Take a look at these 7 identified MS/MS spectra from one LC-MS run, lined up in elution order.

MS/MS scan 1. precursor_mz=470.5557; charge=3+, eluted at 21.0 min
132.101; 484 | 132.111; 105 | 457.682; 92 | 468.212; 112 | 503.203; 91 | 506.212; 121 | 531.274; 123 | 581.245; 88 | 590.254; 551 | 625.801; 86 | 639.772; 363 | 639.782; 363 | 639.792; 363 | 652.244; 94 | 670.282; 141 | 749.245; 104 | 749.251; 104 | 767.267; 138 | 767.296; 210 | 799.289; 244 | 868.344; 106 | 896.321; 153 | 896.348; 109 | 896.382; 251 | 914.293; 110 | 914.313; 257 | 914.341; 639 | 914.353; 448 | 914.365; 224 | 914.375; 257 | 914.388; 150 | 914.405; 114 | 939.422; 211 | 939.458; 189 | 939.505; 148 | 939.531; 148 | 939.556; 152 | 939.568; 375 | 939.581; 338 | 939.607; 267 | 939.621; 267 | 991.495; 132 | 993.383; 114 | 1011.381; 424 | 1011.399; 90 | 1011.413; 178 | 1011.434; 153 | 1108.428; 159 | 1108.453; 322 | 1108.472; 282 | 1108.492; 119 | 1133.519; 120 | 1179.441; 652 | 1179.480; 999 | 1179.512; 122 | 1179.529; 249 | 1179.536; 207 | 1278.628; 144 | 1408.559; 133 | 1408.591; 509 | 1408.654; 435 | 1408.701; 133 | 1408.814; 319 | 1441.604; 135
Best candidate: FPNHACEDPPAVL
Confidence: almost certain
Theoretical neutral mass: 1408.6445 Da
Error: +0.5 ppm
Species: Homo sapiens
Order not shown by the fragments: F1-H4, A5-C6
Ion assignments:
132.101; 484 "y1" | 132.111; 105 "none" | 457.682; 92 "b8++" | 468.212; 112 "none" | 503.203; 91 "none" | 506.212; 121 "b9++" | 531.274; 123 "none" | 581.245; 88 "b11-H2O++" | 590.254; 551 "b11++" | 625.801; 86 "none" | 639.772; 363 "none" | 639.782; 363 "b12++" | 639.792; 363 "none" | 652.244; 94 "b6-H2O" | 670.282; 141 "b6" | 749.245; 104 "none" | 749.251; 104 "none" | 767.267; 138 "none" | 767.296; 210 "none" | 799.289; 244 "b7" | 868.344; 106 "none" | 896.321; 153 "none" | 896.348; 109 "b8-H2O" | 896.382; 251 "none" | 914.293; 110 "none" | 914.313; 257 "none" | 914.341; 639 "b8" | 914.353; 448 "none" | 914.365; 224 "none" | 914.375; 257 "none" | 914.388; 150 "none" | 914.405; 114 "y9" | 939.422; 211 "none" | 939.458; 189 "none" | 939.505; 148 "none" | 939.531; 148 "none" | 939.556; 152 "none" | 939.568; 375 "none" | 939.581; 338 "none" | 939.607; 267 "none" | 939.621; 267 "none" | 991.495; 132 "none" | 993.383; 114 "b9-H2O" | 1011.381; 424 "none" | 1011.399; 90 "b9" | 1011.413; 178 "none" | 1011.434; 153 "none" | 1108.428; 159 "none" | 1108.453; 322 "b10" | 1108.472; 282 "none" | 1108.492; 119 "none" | 1133.519; 120 "none" | 1179.441; 652 "none" | 1179.480; 999 "b11" | 1179.512; 122 "none" | 1179.529; 249 "none" | 1179.536; 207 "none" | 1278.628; 144 "none" | 1408.559; 133 "none" | 1408.591; 509 "none" | 1408.654; 435 "none" | 1408.701; 133 "none" | 1408.814; 319 "none" | 1441.604; 135 "none"

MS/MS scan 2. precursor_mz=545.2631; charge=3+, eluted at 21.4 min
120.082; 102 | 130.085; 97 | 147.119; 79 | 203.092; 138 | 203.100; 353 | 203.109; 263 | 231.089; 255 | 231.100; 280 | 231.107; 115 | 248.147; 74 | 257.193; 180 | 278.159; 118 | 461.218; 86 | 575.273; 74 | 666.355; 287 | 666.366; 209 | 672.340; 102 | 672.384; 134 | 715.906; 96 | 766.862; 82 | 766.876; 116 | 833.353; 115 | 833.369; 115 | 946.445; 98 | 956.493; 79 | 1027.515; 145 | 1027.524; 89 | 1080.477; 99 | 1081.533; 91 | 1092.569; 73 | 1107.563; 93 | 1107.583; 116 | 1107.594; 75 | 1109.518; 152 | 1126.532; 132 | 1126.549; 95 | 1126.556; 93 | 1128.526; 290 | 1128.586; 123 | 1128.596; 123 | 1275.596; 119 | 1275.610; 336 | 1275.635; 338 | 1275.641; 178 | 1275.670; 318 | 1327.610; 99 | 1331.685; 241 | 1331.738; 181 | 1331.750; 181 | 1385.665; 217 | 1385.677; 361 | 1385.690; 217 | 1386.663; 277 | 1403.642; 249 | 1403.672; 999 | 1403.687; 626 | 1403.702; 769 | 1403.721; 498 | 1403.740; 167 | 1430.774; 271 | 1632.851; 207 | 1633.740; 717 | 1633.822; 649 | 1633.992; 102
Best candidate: TEQFTAMRDLYMK
Confidence: almost certain
Theoretical neutral mass: 1632.7640 Da
Error: +2.1 ppm
Order not shown by the fragments: M7-D9, L10-Y11, M12-K13
Ion assignments:
120.082; 102 "immonium F" | 130.085; 97 "y1-NH3" | 147.119; 79 "none" | 203.092; 138 "none" | 203.100; 353 "a2" | 203.109; 263 "none" | 231.089; 255 "none" | 231.100; 280 "b2" | 231.107; 115 "none" | 248.147; 74 "none" | 257.193; 180 "none" | 278.159; 118 "y2" | 461.218; 86 "none" | 575.273; 74 "none" | 666.355; 287 "none" | 666.366; 209 "none" | 672.340; 102 "none" | 672.384; 134 "none" | 715.906; 96 "none" | 766.862; 82 "y12++" | 766.876; 116 "none" | 833.353; 115 "none" | 833.369; 115 "none" | 946.445; 98 "none" | 956.493; 79 "y7" | 1027.515; 145 "y8" | 1027.524; 89 "none" | 1080.477; 99 "b9" | 1081.533; 91 "none" | 1092.569; 73 "none" | 1107.563; 93 "none" | 1107.583; 116 "none" | 1107.594; 75 "none" | 1109.518; 152 "none" | 1126.532; 132 "none" | 1126.549; 95 "none" | 1126.556; 93 "none" | 1128.526; 290 "y9" | 1128.586; 123 "none" | 1128.596; 123 "none" | 1275.596; 119 "none" | 1275.610; 336 "y10" | 1275.635; 338 "none" | 1275.641; 178 "none" | 1275.670; 318 "none" | 1327.610; 99 "none" | 1331.685; 241 "none" | 1331.738; 181 "none" | 1331.750; 181 "none" | 1385.665; 217 "y11-H2O" | 1385.677; 361 "none" | 1385.690; 217 "none" | 1386.663; 277 "y11-NH3" | 1403.642; 249 "none" | 1403.672; 999 "none" | 1403.687; 626 "y11" | 1403.702; 769 "none" | 1403.721; 498 "none" | 1403.740; 167 "none" | 1430.774; 271 "none" | 1632.851; 207 "none" | 1633.740; 717 "none" | 1633.822; 649 "none" | 1633.992; 102 "none"

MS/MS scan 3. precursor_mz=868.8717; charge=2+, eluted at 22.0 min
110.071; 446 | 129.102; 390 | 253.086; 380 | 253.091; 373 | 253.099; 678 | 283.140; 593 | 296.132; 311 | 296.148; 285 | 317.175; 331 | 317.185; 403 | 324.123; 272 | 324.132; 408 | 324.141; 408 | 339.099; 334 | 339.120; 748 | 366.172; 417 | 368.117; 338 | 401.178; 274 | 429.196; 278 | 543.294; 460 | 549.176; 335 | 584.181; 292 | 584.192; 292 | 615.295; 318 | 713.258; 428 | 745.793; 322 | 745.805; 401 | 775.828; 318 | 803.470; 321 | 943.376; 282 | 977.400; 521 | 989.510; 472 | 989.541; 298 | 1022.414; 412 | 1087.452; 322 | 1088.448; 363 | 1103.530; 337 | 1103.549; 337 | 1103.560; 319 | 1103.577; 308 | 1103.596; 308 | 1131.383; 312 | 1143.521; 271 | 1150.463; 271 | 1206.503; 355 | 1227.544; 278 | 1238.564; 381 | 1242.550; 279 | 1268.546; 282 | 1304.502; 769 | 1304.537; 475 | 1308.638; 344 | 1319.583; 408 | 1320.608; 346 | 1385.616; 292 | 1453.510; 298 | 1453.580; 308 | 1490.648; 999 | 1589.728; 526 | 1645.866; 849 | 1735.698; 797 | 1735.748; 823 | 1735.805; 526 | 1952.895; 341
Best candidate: WPGQYQFSEDHDVE
Confidence: highly likely
Theoretical neutral mass: 1735.7114 Da
Error: +10.0 ppm
Species: Homo sapiens
Order not shown by the fragments: G3-Q4, Y5-Q6, F7-D10, H11-D12
Ion assignments:
110.071; 446 "immonium H" | 129.102; 390 "none" | 253.086; 380 "none" | 253.091; 373 "none" | 253.099; 678 "none" | 283.140; 593 "none" | 296.132; 311 "none" | 296.148; 285 "none" | 317.175; 331 "none" | 317.185; 403 "none" | 324.123; 272 "none" | 324.132; 408 "none" | 324.141; 408 "none" | 339.099; 334 "none" | 339.120; 748 "none" | 366.172; 417 "none" | 368.117; 338 "none" | 401.178; 274 "none" | 429.196; 278 "none" | 543.294; 460 "none" | 549.176; 335 "none" | 584.181; 292 "none" | 584.192; 292 "none" | 615.295; 318 "none" | 713.258; 428 "none" | 745.793; 322 "none" | 745.805; 401 "b12++" | 775.828; 318 "y13++" | 803.470; 321 "none" | 943.376; 282 "none" | 977.400; 521 "y8" | 989.510; 472 "none" | 989.541; 298 "none" | 1022.414; 412 "none" | 1087.452; 322 "y9-H2O" | 1088.448; 363 "y9-NH3" | 1103.530; 337 "none" | 1103.549; 337 "none" | 1103.560; 319 "none" | 1103.577; 308 "none" | 1103.596; 308 "none" | 1131.383; 312 "none" | 1143.521; 271 "none" | 1150.463; 271 "none" | 1206.503; 355 "none" | 1227.544; 278 "none" | 1238.564; 381 "b10" | 1242.550; 279 "none" | 1268.546; 282 "y10" | 1304.502; 769 "none" | 1304.537; 475 "none" | 1308.638; 344 "none" | 1319.583; 408 "none" | 1320.608; 346 "none" | 1385.616; 292 "none" | 1453.510; 298 "none" | 1453.580; 308 "y12" | 1490.648; 999 "b12" | 1589.728; 526 "b13" | 1645.866; 849 "none" | 1735.698; 797 "none" | 1735.748; 823 "none" | 1735.805; 526 "none" | 1952.895; 341 "none"

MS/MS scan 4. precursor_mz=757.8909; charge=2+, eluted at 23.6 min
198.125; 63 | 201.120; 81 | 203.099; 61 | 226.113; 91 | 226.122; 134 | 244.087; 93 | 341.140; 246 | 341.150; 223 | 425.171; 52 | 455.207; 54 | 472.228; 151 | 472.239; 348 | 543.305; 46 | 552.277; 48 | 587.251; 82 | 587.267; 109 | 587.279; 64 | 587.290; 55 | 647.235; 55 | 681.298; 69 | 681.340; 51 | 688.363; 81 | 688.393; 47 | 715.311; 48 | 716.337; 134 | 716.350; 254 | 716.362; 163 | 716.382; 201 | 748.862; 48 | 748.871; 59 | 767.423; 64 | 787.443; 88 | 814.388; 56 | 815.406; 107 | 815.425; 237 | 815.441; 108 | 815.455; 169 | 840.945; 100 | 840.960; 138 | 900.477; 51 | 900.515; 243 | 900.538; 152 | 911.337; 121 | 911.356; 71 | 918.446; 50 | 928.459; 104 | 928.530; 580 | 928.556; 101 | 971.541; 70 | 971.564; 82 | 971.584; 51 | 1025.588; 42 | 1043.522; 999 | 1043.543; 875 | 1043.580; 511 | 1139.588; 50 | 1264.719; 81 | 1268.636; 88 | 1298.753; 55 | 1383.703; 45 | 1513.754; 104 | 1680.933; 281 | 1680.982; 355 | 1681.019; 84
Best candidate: SIRETEVIDPQDL
Confidence: almost certain
Theoretical neutral mass: 1513.7624 Da
Error: +3.2 ppm
Species: Homo sapiens
Order not shown by the fragments: S1-I2, R3-T5, P10-Q11
Ion assignments:
198.125; 63 "none" | 201.120; 81 "b2" | 203.099; 61 "none" | 226.113; 91 "none" | 226.122; 134 "none" | 244.087; 93 "none" | 341.140; 246 "none" | 341.150; 223 "int(DPQ)" | 425.171; 52 "none" | 455.207; 54 "y4-NH3" | 472.228; 151 "none" | 472.239; 348 "y4" | 543.305; 46 "none" | 552.277; 48 "none" | 587.251; 82 "none" | 587.267; 109 "y5" | 587.279; 64 "none" | 587.290; 55 "none" | 647.235; 55 "none" | 681.298; 69 "none" | 681.340; 51 "none" | 688.363; 81 "a6" | 688.393; 47 "none" | 715.311; 48 "none" | 716.337; 134 "none" | 716.350; 254 "none" | 716.362; 163 "b6" | 716.382; 201 "none" | 748.862; 48 "none" | 748.871; 59 "parent-H2O++" | 767.423; 64 "none" | 787.443; 88 "none" | 814.388; 56 "none" | 815.406; 107 "none" | 815.425; 237 "b7" | 815.441; 108 "none" | 815.455; 169 "none" | 840.945; 100 "none" | 840.960; 138 "none" | 900.477; 51 "none" | 900.515; 243 "a8" | 900.538; 152 "none" | 911.337; 121 "none" | 911.356; 71 "none" | 918.446; 50 "none" | 928.459; 104 "y8" | 928.530; 580 "b8" | 928.556; 101 "none" | 971.541; 70 "none" | 971.564; 82 "none" | 971.584; 51 "none" | 1025.588; 42 "none" | 1043.522; 999 "none" | 1043.543; 875 "b9" | 1043.580; 511 "none" | 1139.588; 50 "none" | 1264.719; 81 "none" | 1268.636; 88 "b11" | 1298.753; 55 "none" | 1383.703; 45 "b12" | 1513.754; 104 "none" | 1680.933; 281 "none" | 1680.982; 355 "none" | 1681.019; 84 "none"

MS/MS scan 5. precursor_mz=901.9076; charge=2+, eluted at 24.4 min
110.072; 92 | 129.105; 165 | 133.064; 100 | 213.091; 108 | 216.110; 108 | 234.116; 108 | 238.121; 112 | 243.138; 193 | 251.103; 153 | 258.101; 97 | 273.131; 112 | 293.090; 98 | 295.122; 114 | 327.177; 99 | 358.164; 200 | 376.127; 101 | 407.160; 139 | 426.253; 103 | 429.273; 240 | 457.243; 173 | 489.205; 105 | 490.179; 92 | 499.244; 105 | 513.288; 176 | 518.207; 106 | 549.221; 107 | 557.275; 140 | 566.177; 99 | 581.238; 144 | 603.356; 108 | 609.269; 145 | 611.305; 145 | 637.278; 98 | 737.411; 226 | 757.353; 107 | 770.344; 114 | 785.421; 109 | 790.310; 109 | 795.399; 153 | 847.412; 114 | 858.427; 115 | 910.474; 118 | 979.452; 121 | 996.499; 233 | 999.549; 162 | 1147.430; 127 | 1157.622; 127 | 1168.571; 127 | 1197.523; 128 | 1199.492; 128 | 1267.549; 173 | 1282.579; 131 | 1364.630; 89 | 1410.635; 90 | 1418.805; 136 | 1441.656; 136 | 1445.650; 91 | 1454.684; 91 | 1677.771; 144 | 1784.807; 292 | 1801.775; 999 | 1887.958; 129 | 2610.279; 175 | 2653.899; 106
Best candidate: IEDYNGDMDFKIAGTN
Confidence: almost certain
Theoretical neutral mass: 1801.7829 Da
Error: +9.8 ppm
Species: Homo sapiens
Order not shown by the fragments: I1-E2, G6-D7, M8-F10, K11-I12, A13-G14
Ion assignments:
110.072; 92 "none" | 129.105; 165 "none" | 133.064; 100 "y1" | 213.091; 108 "none" | 216.110; 108 "y2-H2O" | 234.116; 108 "y2" | 238.121; 112 "none" | 243.138; 193 "b2" | 251.103; 153 "none" | 258.101; 97 "none" | 273.131; 112 "y3-H2O" | 293.090; 98 "none" | 295.122; 114 "none" | 327.177; 99 "none" | 358.164; 200 "b3" | 376.127; 101 "none" | 407.160; 139 "none" | 426.253; 103 "none" | 429.273; 240 "none" | 457.243; 173 "y5-H2O" | 489.205; 105 "none" | 490.179; 92 "none" | 499.244; 105 "none" | 513.288; 176 "none" | 518.207; 106 "none" | 549.221; 107 "none" | 557.275; 140 "none" | 566.177; 99 "none" | 581.238; 144 "none" | 603.356; 108 "y6" | 609.269; 145 "none" | 611.305; 145 "none" | 637.278; 98 "none" | 737.411; 226 "none" | 757.353; 107 "none" | 770.344; 114 "none" | 785.421; 109 "none" | 790.310; 109 "b7-NH3" | 795.399; 153 "none" | 847.412; 114 "y8-H2O" | 858.427; 115 "none" | 910.474; 118 "none" | 979.452; 121 "y9-NH3" | 996.499; 233 "y9" | 999.549; 162 "none" | 1147.430; 127 "none" | 1157.622; 127 "none" | 1168.571; 127 "y11" | 1197.523; 128 "none" | 1199.492; 128 "none" | 1267.549; 173 "none" | 1282.579; 131 "y12" | 1364.630; 89 "none" | 1410.635; 90 "none" | 1418.805; 136 "none" | 1441.656; 136 "b12" | 1445.650; 91 "y13" | 1454.684; 91 "none" | 1677.771; 144 "none" | 1784.807; 292 "none" | 1801.775; 999 "none" | 1887.958; 129 "none" | 2610.279; 175 "none" | 2653.899; 106 "none"

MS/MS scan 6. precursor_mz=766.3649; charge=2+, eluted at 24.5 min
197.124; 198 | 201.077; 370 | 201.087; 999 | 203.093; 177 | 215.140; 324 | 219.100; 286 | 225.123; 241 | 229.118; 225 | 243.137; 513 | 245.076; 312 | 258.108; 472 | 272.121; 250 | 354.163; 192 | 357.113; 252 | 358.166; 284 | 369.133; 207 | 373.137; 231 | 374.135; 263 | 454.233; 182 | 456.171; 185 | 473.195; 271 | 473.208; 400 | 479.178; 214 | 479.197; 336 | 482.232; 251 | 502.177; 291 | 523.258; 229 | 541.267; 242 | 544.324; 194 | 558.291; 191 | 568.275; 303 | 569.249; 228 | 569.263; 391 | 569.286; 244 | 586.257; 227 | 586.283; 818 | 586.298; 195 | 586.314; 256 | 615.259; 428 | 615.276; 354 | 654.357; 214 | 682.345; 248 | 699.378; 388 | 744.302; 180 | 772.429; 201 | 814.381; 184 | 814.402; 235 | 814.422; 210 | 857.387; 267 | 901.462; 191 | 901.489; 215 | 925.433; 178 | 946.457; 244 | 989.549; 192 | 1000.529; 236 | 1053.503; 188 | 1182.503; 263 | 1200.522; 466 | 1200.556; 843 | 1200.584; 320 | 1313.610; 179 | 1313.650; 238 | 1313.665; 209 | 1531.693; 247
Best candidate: INSDGVLDEQELEA
Confidence: highly likely
Theoretical neutral mass: 1530.7049 Da
Error: +6.7 ppm
Species: Homo sapiens
Order not shown by the fragments: I1-V6, E9-E11, E13-A14
Ion assignments:
197.124; 198 "none" | 201.077; 370 "none" | 201.087; 999 "y2-H2O" | 203.093; 177 "none" | 215.140; 324 "none" | 219.100; 286 "y2" | 225.123; 241 "none" | 229.118; 225 "none" | 243.137; 513 "none" | 245.076; 312 "none" | 258.108; 472 "none" | 272.121; 250 "none" | 354.163; 192 "none" | 357.113; 252 "none" | 358.166; 284 "int(LDE)" | 369.133; 207 "none" | 373.137; 231 "int(DEQ)" | 374.135; 263 "int(NSDG)" | 454.233; 182 "none" | 456.171; 185 "none" | 473.195; 271 "none" | 473.208; 400 "none" | 479.178; 214 "none" | 479.197; 336 "none" | 482.232; 251 "none" | 502.177; 291 "int(DEQE)" | 523.258; 229 "none" | 541.267; 242 "none" | 544.324; 194 "none" | 558.291; 191 "a6" | 568.275; 303 "b6-H2O" | 569.249; 228 "none" | 569.263; 391 "b6-NH3" | 569.286; 244 "none" | 586.257; 227 "none" | 586.283; 818 "b6" | 586.298; 195 "none" | 586.314; 256 "none" | 615.259; 428 "none" | 615.276; 354 "none" | 654.357; 214 "none" | 682.345; 248 "b7-NH3" | 699.378; 388 "b7" | 744.302; 180 "none" | 772.429; 201 "none" | 814.381; 184 "none" | 814.402; 235 "b8" | 814.422; 210 "none" | 857.387; 267 "none" | 901.462; 191 "none" | 901.489; 215 "none" | 925.433; 178 "b9-H2O" | 946.457; 244 "y8" | 989.549; 192 "none" | 1000.529; 236 "none" | 1053.503; 188 "b10-H2O" | 1182.503; 263 "b11-H2O" | 1200.522; 466 "b11" | 1200.556; 843 "none" | 1200.584; 320 "none" | 1313.610; 179 "b12" | 1313.650; 238 "none" | 1313.665; 209 "none" | 1531.693; 247 "none"

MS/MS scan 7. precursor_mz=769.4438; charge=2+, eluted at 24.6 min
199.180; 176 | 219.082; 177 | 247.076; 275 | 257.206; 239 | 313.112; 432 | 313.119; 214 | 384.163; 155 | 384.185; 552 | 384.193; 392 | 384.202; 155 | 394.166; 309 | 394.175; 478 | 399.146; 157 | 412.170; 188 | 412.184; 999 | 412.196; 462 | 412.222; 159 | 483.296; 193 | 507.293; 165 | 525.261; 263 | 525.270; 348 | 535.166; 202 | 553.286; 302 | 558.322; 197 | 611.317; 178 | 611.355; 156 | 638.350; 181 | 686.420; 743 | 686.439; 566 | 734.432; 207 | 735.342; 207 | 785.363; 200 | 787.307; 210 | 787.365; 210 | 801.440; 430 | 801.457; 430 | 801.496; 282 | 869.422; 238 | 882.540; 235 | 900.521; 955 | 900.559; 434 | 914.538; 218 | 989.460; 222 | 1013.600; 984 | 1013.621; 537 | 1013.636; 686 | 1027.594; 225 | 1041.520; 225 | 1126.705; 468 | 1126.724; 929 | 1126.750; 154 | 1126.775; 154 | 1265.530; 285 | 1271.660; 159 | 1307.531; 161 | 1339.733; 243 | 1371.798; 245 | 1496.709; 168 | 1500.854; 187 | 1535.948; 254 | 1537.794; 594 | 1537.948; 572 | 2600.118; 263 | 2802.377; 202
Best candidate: [Gln->pyro-Glu]-QNSVIIVDKNGRLV
Confidence: almost certain
Theoretical neutral mass: 1536.8624 Da
Error: +6.9 ppm
Species: Homo sapiens
Order not shown by the fragments: Q1-S3, N10-V14
Ion assignments:
199.180; 176 "none" | 219.082; 177 "none" | 247.076; 275 "none" | 257.206; 239 "none" | 313.112; 432 "b3" | 313.119; 214 "none" | 384.163; 155 "none" | 384.185; 552 "a4" | 384.193; 392 "none" | 384.202; 155 "none" | 394.166; 309 "none" | 394.175; 478 "b4-H2O" | 399.146; 157 "none" | 412.170; 188 "none" | 412.184; 999 "b4" | 412.196; 462 "none" | 412.222; 159 "none" | 483.296; 193 "none" | 507.293; 165 "y9++" | 525.261; 263 "none" | 525.270; 348 "b5" | 535.166; 202 "none" | 553.286; 302 "none" | 558.322; 197 "y5" | 611.317; 178 "none" | 611.355; 156 "none" | 638.350; 181 "b6" | 686.420; 743 "none" | 686.439; 566 "y6" | 734.432; 207 "none" | 735.342; 207 "none" | 785.363; 200 "none" | 787.307; 210 "none" | 787.365; 210 "none" | 801.440; 430 "none" | 801.457; 430 "y7" | 801.496; 282 "none" | 869.422; 238 "none" | 882.540; 235 "y8-H2O" | 900.521; 955 "y8" | 900.559; 434 "none" | 914.538; 218 "none" | 989.460; 222 "none" | 1013.600; 984 "y9" | 1013.621; 537 "none" | 1013.636; 686 "none" | 1027.594; 225 "none" | 1041.520; 225 "none" | 1126.705; 468 "y10" | 1126.724; 929 "none" | 1126.750; 154 "none" | 1126.775; 154 "none" | 1265.530; 285 "none" | 1271.660; 159 "none" | 1307.531; 161 "none" | 1339.733; 243 "none" | 1371.798; 245 "none" | 1496.709; 168 "none" | 1500.854; 187 "none" | 1535.948; 254 "none" | 1537.794; 594 "none" | 1537.948; 572 "none" | 2600.118; 263 "none" | 2802.377; 202 "none"

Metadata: Derived from Homo sapiens. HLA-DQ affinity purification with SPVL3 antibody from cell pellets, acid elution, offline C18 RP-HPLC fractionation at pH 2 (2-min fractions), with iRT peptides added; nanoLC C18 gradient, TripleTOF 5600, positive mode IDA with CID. The spectra come from peptides that were not subjected to protease digestion. MS/MS acquired on TripleTOF 5600.